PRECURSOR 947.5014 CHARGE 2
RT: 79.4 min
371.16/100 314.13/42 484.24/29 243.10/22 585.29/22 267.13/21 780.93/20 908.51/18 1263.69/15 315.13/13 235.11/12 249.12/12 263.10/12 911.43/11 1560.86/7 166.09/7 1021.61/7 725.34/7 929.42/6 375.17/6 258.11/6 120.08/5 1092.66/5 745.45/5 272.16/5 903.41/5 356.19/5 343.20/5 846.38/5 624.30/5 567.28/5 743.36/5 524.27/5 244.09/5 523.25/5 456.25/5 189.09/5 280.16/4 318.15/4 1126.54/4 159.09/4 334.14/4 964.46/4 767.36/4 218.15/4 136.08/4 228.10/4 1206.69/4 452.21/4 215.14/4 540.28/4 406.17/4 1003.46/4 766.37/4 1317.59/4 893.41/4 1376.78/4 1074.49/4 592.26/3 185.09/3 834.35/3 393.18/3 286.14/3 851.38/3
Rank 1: DFAPSLGNAIYSVELVAK - 0.90
PTMs: none
Error: -0.1 ppm
Bond coverage: 7 of 17
Order not fixed by the main ion series: D1-F2, P4-S5, G7-I10, S12-V16, A17-K18
Fragment ions:
m/z 120.08: imm. F
m/z 136.08: imm. Y
m/z 218.15: y2
m/z 235.11: a2
m/z 263.10: b2
m/z 334.14: b3
m/z 745.45: y7
m/z 780.93: y15++
m/z 908.51: y8
m/z 1263.69: y12
m/z 1376.78: y13
m/z 1560.86: y15

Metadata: Digestion protease: trypsin. Acquired on Q Exactive with HCD.